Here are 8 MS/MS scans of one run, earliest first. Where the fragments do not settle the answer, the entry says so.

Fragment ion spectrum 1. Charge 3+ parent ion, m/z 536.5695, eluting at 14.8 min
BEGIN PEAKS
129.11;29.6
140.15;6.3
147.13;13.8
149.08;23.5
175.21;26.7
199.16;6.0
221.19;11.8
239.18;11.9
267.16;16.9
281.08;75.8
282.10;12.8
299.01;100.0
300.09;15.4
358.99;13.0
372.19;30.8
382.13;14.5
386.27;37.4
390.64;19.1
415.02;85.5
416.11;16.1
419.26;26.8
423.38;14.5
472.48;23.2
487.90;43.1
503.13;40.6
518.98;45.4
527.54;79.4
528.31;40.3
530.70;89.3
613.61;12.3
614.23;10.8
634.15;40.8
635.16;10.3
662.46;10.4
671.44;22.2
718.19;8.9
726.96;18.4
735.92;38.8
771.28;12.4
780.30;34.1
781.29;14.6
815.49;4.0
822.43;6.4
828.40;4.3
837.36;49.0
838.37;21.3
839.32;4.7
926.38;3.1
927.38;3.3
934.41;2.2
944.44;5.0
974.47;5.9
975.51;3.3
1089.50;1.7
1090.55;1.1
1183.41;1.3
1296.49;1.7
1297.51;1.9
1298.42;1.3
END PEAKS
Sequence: HEDHDHGPEELHR
Match confidence: near certain, 99%
Runners-up: none
Modifications: none; Elemental formula: C66H94N24O24; Calculated monoisotopic mass: 1606.6873 Da; Protein's organism: Mus musculus
Labelled peaks: 175.21 (y1) | 780.30 (y6) | 390.64 (y6^2) | 837.36 (y7) | 419.26 (y7^2) | 974.47 (y8) | 487.90 (y8^2) | 1089.50 (y9) | 613.61 (y10^2) | 671.44 (y11^2) | 735.92 (y12^2) | 267.16 (b2) | 382.13 (b3) | 634.15 (b5) | 771.28 (b6) | 386.27 (b6^2) | 828.40 (b7) | 415.02 (b7^2) | 527.54 (b9^2) | 1183.41 (b10) | 1296.49 (b11) | 662.46 (y11-H2O^2) | 726.96 (y12-H2O^2) | 239.18 (a2) | 518.98 (b4 or b9-H2O^2) | 530.70 (precursor-H2O^3) | 635.16 (b5 M+1) | 781.29 (y6 M+1) | 838.37 (y7 M+1) | 975.51 (y8 M+1) | 1090.55 (y9 M+1)

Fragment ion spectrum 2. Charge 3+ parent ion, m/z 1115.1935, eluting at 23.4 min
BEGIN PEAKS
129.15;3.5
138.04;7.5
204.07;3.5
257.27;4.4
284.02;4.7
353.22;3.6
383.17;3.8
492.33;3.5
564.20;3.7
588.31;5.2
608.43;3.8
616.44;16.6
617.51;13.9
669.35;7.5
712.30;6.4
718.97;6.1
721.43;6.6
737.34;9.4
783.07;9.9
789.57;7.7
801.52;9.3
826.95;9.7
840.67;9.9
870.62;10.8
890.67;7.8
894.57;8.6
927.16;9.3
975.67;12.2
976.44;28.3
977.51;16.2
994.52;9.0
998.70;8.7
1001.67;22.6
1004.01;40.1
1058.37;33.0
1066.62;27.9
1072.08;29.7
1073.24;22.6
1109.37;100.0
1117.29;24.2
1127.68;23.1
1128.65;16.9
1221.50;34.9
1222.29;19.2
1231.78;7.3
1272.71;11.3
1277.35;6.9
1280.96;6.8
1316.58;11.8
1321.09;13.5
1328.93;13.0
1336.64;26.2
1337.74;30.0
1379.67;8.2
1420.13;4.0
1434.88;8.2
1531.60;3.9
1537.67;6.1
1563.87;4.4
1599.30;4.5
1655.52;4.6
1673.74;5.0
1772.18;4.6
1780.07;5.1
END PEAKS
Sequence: KENSEVNTPGFLPNHDHSEQYEHNRVHK as its M+1 isotope
Match confidence: toss-up, 60%
Runners-up: KENSEVNTPGFLPNHDHSEQYEHN(+0.98)RVHK (long shot, 10%)
The extra dalton could be deamidation or an isotope peak.
Labelled peaks for the leading candidate: 284.02 (y2) | 383.17 (y3) | 1563.87 (y12) | 1221.50 (y20^2) | 1328.93 (y22^2) | 588.31 (b5) | 801.52 (b7) | 1316.58 (b12) | 1780.07 (b16) | 890.67 (b16^2) | 1277.35 (b22^2) | 129.15 (y1-H2O) | 669.35 (b6-H2O) | 1336.64 (b23-H2O^2) | 1058.37 (b19-H2O^2 or b19-NH3^2)

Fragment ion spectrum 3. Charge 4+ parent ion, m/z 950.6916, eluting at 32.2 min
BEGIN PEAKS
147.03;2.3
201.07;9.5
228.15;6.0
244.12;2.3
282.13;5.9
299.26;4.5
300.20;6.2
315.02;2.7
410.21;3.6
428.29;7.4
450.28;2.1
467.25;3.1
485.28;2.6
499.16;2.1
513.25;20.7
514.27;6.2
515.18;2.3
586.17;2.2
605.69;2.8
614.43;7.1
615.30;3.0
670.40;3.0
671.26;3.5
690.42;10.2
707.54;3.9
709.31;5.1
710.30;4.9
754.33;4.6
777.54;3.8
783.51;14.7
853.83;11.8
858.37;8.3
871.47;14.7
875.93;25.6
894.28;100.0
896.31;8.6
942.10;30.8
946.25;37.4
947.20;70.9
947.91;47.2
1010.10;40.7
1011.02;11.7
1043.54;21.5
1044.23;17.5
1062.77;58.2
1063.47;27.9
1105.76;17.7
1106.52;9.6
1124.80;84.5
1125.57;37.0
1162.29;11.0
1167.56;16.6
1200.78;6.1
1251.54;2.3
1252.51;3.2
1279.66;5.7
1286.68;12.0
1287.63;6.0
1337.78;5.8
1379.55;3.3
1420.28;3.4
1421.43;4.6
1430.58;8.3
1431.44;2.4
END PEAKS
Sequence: EAVQGEGTSTPGEPEATERSHPGDLGPPSKDGDPSGPR as its M+1 isotope
Match confidence: very likely, 90%
Runners-up: none
Modifications: none; Elemental formula: C156H244N48O63; Calculated monoisotopic mass: 3797.7365 Da; Protein's organism: Mus musculus
Labelled peaks: 513.25 (y5) | 1379.55 (y14) | 690.42 (y14^2) | 777.54 (y23^3) | 1420.28 (y28^2) | 947.20 (y28^3) | 1010.10 (y30^3) | 1043.54 (y31^3) | 1062.77 (y32^3) | 1105.76 (y33^3) | 1167.56 (y35^3) | 201.07 (b2) | 300.20 (b3) | 428.29 (b4) | 485.28 (b5) | 614.43 (b6) | 671.26 (b7) | 282.13 (b3-H2O) | 410.21 (b4-H2O) | 467.25 (b5-H2O) | 754.33 (b8-H2O) | 1286.68 (b26-H2O^2) | 1124.80 (b22^2 or y34^3) | 946.25 (precursor-H2O^4) | 514.27 (y5 M+1) | 615.30 (b6 M+1)

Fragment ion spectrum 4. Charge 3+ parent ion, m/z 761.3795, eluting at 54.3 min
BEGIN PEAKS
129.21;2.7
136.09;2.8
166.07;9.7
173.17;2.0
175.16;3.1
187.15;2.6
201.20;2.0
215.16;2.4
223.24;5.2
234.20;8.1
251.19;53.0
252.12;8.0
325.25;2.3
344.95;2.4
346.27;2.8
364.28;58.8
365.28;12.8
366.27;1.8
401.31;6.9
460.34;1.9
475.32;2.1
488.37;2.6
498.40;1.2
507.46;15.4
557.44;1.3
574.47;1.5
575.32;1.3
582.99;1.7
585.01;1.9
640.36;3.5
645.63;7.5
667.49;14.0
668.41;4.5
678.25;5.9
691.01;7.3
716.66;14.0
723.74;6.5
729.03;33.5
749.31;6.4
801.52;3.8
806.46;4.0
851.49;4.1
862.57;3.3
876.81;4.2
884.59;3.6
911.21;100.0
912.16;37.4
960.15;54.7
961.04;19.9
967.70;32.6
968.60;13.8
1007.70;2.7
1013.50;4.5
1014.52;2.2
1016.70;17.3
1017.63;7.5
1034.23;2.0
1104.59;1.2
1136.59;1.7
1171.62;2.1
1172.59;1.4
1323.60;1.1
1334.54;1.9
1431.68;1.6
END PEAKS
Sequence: IHLPLNYPPGS(+79.97)PDLGRHYR
Match confidence: very likely, 90%
Runners-up: none
Modifications: phosphorylation on S11; Elemental formula: C101H153N30O29P; Calculated monoisotopic mass: 2281.1157 Da; Protein's organism: Mus musculus
Labelled peaks: 175.16 (y1) | 475.32 (y3) | 801.52 (y6) | 401.31 (y6^2) | 1013.50 (y8) | 507.46 (y8^2) | 1334.54 (y11) | 1431.68 (y12) | 716.66 (y12^2) | 960.15 (y16^2) | 640.36 (y16^3) | 1016.70 (y17^2) | 678.25 (y17^3) | 723.74 (y18^3) | 251.19 (b2) | 364.28 (b3) | 574.47 (b5) | 851.49 (b7) | 667.49 (y12-H3PO4^2) | 862.57 (y15-H3PO4^2) | 967.70 (y17-H3PO4^2) | 1007.70 (y17-H2O^2) | 234.20 (b2-NH3) | 346.27 (b3-H2O) | 1171.62 (b11-H3PO4) | 223.24 (a2) | 911.21 (y16-H3PO4^2 or y15^2) | 729.03 (precursor-H3PO4^3) | 136.09 (Imm-Y) | 365.28 (b3 M+1) | 1014.52 (y8 M+1) | 1172.59 (b11-H3PO4 M+1)

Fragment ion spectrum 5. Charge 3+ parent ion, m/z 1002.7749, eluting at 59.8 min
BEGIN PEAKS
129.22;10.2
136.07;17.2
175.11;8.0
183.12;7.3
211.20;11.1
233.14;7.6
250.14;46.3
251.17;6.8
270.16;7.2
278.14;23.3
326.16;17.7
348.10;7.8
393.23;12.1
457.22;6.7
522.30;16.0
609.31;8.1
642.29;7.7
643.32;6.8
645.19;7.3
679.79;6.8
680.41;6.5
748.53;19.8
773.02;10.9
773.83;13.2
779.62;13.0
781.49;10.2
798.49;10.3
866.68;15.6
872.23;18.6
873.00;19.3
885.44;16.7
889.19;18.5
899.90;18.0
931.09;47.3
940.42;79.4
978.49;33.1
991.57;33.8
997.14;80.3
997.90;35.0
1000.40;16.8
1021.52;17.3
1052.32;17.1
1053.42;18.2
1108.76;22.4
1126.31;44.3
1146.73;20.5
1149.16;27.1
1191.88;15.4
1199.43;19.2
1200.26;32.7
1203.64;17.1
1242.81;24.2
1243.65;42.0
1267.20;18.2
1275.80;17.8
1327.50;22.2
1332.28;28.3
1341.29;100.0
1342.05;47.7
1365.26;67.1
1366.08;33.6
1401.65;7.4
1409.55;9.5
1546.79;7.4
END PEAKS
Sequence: NYDESFFEDQVHHRPPASEYTMHLG
Match confidence: near certain, 99%
Runners-up: none
Modifications: none; Elemental formula: C133H184N36O43S; Calculated monoisotopic mass: 3005.3039 Da; Protein's organism: Mus musculus
Labelled peaks: 326.16 (y3) | 457.22 (y4) | 679.79 (y12^2) | 748.53 (y13^2) | 866.68 (y15^2) | 1052.32 (y18^2) | 1126.31 (y19^2) | 1199.43 (y20^2) | 872.23 (y22^3) | 1365.26 (y23^2) | 278.14 (b2) | 393.23 (b3) | 522.30 (b4) | 609.31 (b5) | 1000.40 (b16^2) | 1275.80 (b21^2) | 1341.29 (b22^2) | 1409.55 (b23^2) | 940.42 (b23^3) | 885.44 (b7-H2O) | 1332.28 (b22-H2O^2) | 250.14 (a2) | 997.14 (precursor-H2O^3) | 136.07 (Imm-Y)

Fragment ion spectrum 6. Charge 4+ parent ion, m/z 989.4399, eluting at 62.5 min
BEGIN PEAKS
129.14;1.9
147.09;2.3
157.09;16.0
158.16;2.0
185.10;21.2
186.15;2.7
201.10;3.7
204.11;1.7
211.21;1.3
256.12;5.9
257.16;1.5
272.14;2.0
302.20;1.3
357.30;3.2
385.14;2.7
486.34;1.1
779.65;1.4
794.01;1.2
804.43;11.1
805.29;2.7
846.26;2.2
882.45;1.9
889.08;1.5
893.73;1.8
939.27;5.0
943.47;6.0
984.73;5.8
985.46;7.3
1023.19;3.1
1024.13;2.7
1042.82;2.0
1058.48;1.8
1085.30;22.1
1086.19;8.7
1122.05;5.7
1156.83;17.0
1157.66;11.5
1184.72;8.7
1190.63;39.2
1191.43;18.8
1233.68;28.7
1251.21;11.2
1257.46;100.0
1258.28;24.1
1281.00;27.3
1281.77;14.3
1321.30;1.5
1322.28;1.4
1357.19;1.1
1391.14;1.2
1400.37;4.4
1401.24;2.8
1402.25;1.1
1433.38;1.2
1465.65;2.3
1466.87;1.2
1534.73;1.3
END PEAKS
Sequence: LAAETSQGQHMGTDELDGLLCGETN(+0.98)GKDTESSGCWGKK
Match confidence: toss-up, 45%
Runners-up: LAAETSQ(+0.98)GQHMGTDELDGLLCGETNGKDTESSGCWGKK (long shot, 20%); LAAETSQGQ(+0.98)HMGTDELDGLLCGETNGKDTESSGCWGKK (long shot, 20%)
Positional isomers that this scan does not fully resolve.
Labelled peaks for the leading candidate: 147.09 (y1) | 1257.46 (y36^3) | 185.10 (b2) | 256.12 (b3) | 385.14 (b4) | 157.09 (a2) | 357.30 (a4) | 1190.63 (y34^3 or y23-H2O^2)

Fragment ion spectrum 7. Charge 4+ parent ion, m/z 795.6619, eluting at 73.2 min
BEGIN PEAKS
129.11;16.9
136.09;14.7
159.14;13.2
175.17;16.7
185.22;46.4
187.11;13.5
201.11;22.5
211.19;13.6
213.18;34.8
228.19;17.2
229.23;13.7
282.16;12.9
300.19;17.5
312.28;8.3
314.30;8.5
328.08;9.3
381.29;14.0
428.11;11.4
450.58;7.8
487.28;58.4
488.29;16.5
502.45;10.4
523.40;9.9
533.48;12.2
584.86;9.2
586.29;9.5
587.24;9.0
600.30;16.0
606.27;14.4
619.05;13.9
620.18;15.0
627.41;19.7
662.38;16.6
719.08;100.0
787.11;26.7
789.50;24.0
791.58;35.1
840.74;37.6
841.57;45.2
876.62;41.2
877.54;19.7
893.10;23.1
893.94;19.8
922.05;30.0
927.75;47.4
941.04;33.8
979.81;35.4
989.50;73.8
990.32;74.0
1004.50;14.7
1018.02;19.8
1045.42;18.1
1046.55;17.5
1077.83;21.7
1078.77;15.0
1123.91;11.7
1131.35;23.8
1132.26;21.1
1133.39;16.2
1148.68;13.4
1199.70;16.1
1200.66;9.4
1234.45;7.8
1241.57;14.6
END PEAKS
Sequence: VLSVCSSNKPAIVEAGGMQALGLHLTDPSQR as its M+1 isotope
Match confidence: long shot, 30%
Runners-up: VLSVCSSN(+0.98)KPAIVEAGGMQALGLHLTDPSQR (long shot, 25%); VLSVCSSNKPAIVEAGGMQ(+0.98)ALGLHLTDPSQR (long shot, 20%)
Labelled peaks for the leading candidate: 175.17 (y1) | 487.28 (y4) | 619.05 (y11^2) | 840.74 (y16^2) | 876.62 (y17^2) | 584.86 (y17^3) | 941.04 (y18^2) | 990.32 (y19^2) | 1131.35 (y22^2) | 989.50 (y29^3) | 213.18 (b2) | 300.19 (b3) | 502.45 (b5) | 1199.70 (b12) | 600.30 (b12^2) | 282.16 (b3-H2O) | 381.29 (b4-H2O) | 450.58 (b9-H2O^2) | 185.22 (a2) | 927.75 (y27^3 or b19-H2O^2) | 488.29 (y4 M+1) | 1200.66 (b12 M+1)

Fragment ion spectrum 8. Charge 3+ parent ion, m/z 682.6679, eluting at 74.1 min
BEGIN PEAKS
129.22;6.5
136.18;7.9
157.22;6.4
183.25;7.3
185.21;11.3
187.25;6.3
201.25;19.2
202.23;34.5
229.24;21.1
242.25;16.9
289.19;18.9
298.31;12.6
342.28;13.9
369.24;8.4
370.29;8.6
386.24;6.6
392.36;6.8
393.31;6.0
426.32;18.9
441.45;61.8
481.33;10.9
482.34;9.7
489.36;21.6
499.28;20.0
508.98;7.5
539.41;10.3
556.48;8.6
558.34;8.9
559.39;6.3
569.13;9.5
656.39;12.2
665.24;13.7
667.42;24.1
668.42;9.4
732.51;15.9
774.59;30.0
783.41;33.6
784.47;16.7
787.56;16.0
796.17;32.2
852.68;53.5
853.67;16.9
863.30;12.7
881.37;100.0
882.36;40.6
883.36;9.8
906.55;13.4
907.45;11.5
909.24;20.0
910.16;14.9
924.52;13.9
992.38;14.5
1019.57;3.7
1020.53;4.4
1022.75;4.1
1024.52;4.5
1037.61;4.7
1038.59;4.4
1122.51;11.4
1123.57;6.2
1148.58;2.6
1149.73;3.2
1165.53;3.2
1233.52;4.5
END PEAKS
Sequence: SNSPLPSIQLQPQS(+79.97)PSASK
Match confidence: likely, 80%
Runners-up: SNSPLPSIQLQPQSPSAS(+79.97)K (long shot, 10%)
Positional isomers that this scan does not fully resolve.
Protein's organism: Mus musculus
Labelled peaks for the leading candidate: 489.36 (y5) | 656.39 (y6) | 881.37 (y8) | 441.45 (y8^2) | 1122.51 (y10) | 774.59 (y14^2) | 202.23 (b2) | 289.19 (b3) | 386.24 (b4) | 499.28 (b5) | 342.28 (b7^2) | 924.52 (b9) | 1037.61 (b10) | 1165.53 (b11) | 129.22 (y1-H2O) | 558.34 (y6-H3PO4) | 783.41 (y8-H3PO4) | 1024.52 (y10-H3PO4) | 1233.52 (y11-NH3) | 369.24 (b4-NH3) | 481.33 (b5-H2O) | 906.55 (b9-H2O) | 1019.57 (b10-H2O) | 1020.53 (b10-NH3) | 1148.58 (b11-NH3) | 882.36 (y8 M+1) | 1123.57 (y10 M+1)

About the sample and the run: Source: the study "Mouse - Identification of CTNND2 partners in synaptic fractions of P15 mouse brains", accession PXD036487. organism=Mus musculus. Experimental condition: strain: Swiss; material: brain synaptic membrane fraction; time: postnatal day 15. Digest: trypsin. Instrument = Orbitrap Fusion; fragmentation = HCD. MS2 resolution: low (0.5 m/z tolerance).